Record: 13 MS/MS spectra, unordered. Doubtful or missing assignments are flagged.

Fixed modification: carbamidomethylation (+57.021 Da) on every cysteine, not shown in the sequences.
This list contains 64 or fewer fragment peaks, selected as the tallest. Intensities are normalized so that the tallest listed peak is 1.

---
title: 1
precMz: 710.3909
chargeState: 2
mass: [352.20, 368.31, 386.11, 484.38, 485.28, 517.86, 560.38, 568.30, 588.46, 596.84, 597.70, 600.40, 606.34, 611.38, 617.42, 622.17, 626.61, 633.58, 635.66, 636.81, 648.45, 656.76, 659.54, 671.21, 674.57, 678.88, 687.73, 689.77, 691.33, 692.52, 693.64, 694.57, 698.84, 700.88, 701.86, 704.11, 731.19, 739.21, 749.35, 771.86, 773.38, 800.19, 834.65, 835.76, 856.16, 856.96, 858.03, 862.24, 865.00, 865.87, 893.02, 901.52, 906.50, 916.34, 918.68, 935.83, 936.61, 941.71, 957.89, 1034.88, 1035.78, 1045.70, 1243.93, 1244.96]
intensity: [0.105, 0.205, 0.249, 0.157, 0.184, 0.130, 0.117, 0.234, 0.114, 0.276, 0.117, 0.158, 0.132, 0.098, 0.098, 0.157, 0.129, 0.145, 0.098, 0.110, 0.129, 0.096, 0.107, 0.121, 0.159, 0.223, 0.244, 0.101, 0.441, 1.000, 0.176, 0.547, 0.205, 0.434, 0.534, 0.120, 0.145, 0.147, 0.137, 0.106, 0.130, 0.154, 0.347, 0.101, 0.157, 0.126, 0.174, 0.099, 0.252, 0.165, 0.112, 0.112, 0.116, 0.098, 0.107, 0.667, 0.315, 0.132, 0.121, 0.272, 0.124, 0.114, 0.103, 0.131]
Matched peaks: none
Suggested sequence: none found

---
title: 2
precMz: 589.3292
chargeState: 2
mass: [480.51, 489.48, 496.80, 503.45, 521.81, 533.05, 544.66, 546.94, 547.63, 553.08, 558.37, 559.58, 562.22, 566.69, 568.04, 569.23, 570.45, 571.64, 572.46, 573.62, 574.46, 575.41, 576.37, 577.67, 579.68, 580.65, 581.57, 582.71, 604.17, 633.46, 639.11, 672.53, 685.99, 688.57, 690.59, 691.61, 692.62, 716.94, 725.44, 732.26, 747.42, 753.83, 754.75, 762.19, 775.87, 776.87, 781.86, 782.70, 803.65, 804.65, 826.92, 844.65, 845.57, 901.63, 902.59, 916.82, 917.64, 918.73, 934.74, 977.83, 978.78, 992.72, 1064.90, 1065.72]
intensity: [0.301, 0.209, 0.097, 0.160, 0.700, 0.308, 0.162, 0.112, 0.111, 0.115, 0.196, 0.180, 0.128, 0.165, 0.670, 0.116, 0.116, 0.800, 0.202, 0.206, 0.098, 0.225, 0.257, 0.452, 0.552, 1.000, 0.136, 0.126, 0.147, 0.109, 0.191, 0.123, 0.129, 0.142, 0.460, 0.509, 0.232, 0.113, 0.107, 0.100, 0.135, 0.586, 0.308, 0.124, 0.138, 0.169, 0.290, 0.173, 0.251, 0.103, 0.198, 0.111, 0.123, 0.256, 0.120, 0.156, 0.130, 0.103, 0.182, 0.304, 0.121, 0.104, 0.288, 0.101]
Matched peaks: parent-H2O++ (580.65); y6+ (690.59); y10++ (533.05); y9+ (977.83); y10+ (1064.90); y7+ (803.65); b9+ (934.74); y9+ iso1 (978.78); y5+ (633.46); y7+ iso1 (804.65); y10+ iso1 (1065.72)
Suggested sequence: ISSSLGEFLPK
Confidence in the match: outside chance, 30%

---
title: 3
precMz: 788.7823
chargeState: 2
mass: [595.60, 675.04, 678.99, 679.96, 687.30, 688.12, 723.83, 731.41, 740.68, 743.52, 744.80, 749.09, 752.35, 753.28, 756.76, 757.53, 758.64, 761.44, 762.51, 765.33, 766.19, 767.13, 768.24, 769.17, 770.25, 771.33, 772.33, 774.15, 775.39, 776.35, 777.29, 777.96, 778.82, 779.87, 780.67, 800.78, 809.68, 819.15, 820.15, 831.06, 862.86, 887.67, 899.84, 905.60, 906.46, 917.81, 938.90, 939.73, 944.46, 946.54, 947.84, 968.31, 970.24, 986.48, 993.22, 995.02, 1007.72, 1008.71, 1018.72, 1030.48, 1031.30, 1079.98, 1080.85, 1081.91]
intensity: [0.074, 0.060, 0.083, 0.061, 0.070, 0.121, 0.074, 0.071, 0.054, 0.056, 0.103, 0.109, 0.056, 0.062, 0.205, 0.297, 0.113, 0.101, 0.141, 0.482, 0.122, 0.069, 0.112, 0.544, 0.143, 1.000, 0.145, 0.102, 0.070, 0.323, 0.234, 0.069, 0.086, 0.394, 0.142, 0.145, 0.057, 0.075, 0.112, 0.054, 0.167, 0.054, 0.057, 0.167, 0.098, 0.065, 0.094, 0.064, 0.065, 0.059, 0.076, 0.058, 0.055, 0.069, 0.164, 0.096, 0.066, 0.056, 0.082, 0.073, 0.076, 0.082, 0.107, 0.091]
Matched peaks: none
Suggested sequence: not identified

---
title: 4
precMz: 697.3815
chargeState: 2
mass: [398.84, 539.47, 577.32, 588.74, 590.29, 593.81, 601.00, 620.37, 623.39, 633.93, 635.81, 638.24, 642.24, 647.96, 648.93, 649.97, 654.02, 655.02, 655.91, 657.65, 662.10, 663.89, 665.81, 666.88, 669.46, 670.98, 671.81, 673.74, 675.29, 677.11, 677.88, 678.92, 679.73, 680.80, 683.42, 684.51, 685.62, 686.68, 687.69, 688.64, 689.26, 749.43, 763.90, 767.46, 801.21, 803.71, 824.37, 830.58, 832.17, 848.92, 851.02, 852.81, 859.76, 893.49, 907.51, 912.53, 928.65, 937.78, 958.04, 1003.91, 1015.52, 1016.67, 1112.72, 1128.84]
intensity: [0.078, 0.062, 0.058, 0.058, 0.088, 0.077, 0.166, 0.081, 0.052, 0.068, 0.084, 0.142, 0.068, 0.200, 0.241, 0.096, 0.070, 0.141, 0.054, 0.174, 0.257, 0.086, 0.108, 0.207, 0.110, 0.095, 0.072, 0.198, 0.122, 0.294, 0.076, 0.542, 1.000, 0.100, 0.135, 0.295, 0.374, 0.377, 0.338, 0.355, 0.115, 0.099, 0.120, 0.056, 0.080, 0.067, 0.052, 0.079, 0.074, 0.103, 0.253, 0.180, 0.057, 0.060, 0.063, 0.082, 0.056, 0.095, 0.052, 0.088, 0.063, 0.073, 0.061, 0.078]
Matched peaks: none
Suggested sequence: no peptide assigned

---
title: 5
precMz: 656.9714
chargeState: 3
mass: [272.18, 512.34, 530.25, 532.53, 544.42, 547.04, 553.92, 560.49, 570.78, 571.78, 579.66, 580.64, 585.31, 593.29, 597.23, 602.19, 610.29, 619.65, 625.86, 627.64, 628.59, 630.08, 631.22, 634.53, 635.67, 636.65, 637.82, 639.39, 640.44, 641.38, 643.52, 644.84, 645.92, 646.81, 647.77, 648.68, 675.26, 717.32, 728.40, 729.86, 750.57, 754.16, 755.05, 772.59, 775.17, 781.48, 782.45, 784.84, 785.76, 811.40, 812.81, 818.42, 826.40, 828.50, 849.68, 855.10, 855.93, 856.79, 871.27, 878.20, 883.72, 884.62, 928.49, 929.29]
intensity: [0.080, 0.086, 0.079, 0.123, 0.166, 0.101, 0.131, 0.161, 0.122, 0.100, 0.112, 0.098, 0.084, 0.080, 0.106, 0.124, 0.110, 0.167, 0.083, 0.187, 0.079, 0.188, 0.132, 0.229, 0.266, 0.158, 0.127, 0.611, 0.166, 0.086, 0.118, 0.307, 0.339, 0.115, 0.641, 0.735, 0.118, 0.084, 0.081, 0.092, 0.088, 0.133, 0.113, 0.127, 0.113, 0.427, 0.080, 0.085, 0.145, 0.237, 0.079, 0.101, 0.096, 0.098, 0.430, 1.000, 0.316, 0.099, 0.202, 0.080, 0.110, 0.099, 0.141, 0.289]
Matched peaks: y15++ (855.10); y14++ (781.48); y7+ (811.40); b9++ (544.42); y16++ (928.49)
Suggested sequence: IFM[Oxidation]EDGHQLACAQSFAK
Confidence in the match: outside chance, 30%

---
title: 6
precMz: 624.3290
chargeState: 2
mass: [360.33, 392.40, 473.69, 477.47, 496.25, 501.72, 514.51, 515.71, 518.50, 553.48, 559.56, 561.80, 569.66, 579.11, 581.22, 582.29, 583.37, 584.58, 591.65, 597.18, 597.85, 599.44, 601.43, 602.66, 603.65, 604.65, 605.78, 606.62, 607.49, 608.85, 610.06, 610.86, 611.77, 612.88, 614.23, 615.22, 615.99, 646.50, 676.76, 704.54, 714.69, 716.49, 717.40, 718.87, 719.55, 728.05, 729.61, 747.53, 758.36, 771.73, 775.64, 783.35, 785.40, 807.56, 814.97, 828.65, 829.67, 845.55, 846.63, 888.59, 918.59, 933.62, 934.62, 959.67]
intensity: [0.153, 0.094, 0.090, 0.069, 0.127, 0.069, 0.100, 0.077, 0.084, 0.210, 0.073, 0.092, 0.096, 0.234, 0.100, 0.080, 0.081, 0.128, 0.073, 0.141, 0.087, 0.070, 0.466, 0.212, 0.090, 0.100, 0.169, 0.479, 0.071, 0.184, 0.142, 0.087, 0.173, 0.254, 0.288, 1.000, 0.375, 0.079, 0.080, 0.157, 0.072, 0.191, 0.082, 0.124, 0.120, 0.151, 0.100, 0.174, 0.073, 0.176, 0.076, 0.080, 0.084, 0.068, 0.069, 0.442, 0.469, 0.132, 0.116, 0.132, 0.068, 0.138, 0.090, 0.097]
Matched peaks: parent-H2O++ (615.22); y5+ (601.43); y8+ (828.65); y11++ (553.48); y3+ (360.33); b10+ (888.59); b11+ (959.67); a5+ (392.40); b9+ (775.64); b6+ (477.47)
Suggested sequence: AAGGYGGIQIANR
Confidence in the match: secure, 98%
Mods: none
Elemental formula: C53H86N18O17
Intensity explained: 27%
Bonds covered: 7 of 12

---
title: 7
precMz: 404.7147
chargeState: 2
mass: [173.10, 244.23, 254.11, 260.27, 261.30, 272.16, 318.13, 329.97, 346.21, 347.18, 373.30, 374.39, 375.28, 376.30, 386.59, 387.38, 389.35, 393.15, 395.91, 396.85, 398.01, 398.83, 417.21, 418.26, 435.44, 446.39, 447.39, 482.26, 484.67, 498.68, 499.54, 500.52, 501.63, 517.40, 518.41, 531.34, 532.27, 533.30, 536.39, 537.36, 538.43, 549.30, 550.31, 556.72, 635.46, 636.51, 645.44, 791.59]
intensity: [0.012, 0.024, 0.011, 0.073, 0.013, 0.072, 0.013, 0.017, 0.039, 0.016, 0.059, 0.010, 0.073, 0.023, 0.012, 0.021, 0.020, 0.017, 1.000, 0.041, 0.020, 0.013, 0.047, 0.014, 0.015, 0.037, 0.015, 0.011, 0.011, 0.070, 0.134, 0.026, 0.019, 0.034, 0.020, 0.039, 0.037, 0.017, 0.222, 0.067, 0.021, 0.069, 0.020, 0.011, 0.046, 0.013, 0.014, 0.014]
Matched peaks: parent-H2O++ (395.91); y3+ (375.28); y2+ (260.27); b5+ (549.30); b4-NH3+ (417.21); b3-NH3+ (346.21); b5-H2O+ (531.34); y4+ (446.39); y5+ (517.40); y3+ iso1 (376.30); b5+ iso1 (550.31); y4+ iso1 (447.39); b4-NH3+ iso1 (418.26)
Suggested sequence: QYAADIK
Confidence in the match: favoured, 75%

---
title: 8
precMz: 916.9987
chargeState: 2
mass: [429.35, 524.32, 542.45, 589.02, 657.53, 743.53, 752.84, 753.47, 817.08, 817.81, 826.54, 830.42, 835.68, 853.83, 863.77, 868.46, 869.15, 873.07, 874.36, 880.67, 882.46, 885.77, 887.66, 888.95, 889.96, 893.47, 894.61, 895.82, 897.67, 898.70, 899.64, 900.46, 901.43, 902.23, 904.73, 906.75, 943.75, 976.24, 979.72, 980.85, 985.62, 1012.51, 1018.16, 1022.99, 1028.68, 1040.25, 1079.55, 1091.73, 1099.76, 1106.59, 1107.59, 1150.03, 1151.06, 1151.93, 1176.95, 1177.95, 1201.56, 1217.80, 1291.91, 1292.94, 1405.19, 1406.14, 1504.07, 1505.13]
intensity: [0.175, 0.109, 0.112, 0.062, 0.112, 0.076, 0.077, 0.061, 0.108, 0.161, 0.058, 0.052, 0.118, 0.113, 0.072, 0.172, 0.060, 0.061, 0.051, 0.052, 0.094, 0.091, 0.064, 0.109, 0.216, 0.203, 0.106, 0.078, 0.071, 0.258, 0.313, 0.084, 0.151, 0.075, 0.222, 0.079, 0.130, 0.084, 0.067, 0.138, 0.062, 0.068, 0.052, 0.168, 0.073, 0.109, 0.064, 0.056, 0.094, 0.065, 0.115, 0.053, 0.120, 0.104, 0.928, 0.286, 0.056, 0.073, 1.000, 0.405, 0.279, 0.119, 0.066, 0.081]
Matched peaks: none
Suggested sequence: none found

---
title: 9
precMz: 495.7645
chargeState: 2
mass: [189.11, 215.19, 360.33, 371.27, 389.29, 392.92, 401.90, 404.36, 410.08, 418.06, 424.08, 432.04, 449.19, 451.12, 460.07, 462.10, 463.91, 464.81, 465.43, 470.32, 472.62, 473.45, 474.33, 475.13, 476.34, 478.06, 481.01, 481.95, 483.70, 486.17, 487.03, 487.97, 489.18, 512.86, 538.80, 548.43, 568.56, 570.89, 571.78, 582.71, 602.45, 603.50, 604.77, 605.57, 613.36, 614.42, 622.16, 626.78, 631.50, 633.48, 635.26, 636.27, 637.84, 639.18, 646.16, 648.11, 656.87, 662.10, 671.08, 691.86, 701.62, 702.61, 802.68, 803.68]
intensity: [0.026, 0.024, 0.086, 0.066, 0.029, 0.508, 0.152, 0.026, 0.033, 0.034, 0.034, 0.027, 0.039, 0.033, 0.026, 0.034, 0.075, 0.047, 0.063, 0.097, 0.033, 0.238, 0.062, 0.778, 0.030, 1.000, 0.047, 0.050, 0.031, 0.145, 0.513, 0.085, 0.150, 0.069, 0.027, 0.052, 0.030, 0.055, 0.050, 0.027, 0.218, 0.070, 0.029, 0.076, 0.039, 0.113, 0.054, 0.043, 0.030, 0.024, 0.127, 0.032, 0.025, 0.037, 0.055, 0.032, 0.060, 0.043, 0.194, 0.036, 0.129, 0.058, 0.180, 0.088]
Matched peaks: parent-H2O++ (487.03); y7-H2O++ (392.92); y4+ (473.45); y5+ (602.45); y7+ (802.68); y7++ (401.90); y6+ (701.62); y7+ iso1 (803.68); y3+ (360.33); b4-H2O+ (371.27); y4+ iso1 (474.33); y6+ iso1 (702.61); b6-H2O+ (613.36); b6+ (631.50); b4+ (389.29)
Suggested sequence: TSTVEINAR
Confidence in the match: favoured, 70%

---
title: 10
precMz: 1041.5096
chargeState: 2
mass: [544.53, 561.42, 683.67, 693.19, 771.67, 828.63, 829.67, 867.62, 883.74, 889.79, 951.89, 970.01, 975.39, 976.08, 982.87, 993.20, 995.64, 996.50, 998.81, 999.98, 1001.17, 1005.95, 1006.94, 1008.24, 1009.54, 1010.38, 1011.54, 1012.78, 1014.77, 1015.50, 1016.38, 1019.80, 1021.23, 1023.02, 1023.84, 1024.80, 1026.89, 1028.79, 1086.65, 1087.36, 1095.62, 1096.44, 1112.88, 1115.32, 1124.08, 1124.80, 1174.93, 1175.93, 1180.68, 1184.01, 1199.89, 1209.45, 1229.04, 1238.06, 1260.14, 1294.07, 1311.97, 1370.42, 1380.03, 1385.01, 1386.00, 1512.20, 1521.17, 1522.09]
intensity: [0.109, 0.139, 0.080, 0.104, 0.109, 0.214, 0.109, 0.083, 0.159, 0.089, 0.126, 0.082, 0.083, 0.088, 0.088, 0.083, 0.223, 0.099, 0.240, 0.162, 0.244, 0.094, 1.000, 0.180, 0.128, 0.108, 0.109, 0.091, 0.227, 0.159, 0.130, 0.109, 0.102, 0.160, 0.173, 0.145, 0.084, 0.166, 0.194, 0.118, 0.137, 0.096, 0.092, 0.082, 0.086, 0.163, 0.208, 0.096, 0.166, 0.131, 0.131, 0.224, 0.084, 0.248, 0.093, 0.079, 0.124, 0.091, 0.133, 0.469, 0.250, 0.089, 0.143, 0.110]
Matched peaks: none
Suggested sequence: SGLSDGSGEYFVSLGVGTPPR
Confidence in the match: uncertain, 40%
Other possibilities: M[Oxidation]GSASSSSAAAAAAEVKLWGGR selected as M+1 - outside chance, 10%
Different peptides fit this precursor.

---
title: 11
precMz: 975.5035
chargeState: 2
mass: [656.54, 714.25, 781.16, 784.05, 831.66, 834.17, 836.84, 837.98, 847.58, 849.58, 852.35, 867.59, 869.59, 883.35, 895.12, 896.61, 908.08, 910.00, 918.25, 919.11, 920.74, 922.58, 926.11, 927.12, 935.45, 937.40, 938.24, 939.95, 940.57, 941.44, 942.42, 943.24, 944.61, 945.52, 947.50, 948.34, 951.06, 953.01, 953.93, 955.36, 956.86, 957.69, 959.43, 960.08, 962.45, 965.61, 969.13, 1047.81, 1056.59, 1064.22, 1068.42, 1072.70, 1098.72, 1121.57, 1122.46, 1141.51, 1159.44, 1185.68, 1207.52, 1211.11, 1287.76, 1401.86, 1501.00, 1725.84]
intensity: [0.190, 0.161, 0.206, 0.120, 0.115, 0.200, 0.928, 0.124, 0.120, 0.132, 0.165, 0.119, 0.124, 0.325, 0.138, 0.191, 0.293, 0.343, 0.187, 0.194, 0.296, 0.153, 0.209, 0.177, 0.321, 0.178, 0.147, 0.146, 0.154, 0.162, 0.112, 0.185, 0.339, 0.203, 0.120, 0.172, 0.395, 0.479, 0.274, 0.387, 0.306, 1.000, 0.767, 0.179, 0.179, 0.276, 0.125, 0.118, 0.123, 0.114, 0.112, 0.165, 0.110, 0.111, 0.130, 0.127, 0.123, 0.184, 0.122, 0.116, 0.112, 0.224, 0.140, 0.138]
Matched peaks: none
Suggested sequence: not identified

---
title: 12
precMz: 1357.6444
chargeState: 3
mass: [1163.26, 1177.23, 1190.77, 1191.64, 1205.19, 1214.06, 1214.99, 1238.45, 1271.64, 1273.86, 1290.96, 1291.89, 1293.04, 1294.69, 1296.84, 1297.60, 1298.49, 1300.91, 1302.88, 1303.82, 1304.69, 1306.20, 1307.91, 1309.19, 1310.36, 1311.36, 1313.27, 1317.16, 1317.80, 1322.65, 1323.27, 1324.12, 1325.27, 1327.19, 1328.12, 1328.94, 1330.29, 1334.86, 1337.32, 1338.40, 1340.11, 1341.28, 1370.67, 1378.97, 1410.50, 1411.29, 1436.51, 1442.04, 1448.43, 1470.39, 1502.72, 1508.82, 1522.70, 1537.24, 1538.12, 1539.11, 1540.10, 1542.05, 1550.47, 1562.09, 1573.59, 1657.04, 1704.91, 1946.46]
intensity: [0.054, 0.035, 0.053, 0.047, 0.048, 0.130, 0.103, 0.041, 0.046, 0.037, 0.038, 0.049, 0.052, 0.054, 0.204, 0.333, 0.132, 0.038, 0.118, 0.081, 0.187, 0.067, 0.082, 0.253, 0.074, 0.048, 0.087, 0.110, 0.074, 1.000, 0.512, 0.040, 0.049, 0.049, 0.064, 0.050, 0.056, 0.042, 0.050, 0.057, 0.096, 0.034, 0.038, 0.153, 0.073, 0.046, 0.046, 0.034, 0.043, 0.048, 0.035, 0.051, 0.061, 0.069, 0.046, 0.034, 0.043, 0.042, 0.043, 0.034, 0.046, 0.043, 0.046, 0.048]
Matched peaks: none
Suggested sequence: no peptide assigned

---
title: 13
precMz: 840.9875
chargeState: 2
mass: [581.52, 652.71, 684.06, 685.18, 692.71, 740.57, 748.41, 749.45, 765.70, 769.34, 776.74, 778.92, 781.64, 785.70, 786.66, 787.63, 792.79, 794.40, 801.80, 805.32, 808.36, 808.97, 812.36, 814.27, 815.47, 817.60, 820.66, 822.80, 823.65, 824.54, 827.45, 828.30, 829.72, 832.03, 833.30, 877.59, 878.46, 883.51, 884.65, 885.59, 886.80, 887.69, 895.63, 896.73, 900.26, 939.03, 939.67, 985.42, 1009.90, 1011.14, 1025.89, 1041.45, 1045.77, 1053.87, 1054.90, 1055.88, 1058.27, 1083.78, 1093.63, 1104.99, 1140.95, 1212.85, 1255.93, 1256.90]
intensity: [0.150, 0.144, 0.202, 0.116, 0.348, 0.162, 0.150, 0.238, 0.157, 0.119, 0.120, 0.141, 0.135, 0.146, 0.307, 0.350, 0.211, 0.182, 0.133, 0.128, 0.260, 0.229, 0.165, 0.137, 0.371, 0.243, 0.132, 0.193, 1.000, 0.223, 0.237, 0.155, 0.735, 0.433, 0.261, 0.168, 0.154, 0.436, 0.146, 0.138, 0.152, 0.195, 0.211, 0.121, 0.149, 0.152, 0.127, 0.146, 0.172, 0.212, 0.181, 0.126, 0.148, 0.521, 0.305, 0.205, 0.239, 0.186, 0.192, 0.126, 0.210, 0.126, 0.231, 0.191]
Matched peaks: y10+ (1053.87); parent-H2O++ (832.03); y13++ (692.71); y7+ (786.66); y10+ iso1 (1054.90); y12+ (1255.93); b9+ (895.63); y11+ (1140.95); y12+ iso1 (1256.90); b9+ iso1 (896.73)
Suggested sequence: AIIQDSPAVLTNALVR
Confidence in the match: uncertain, 55%

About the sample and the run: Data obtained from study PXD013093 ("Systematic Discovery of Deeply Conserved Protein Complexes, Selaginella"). The origin of the sample is Selaginella moellendorffii. The digestion used trypsin. What were the spectra measured on? Orbitrap Fusion Lumos. Fragment m/z values are accurate only to about 0.5.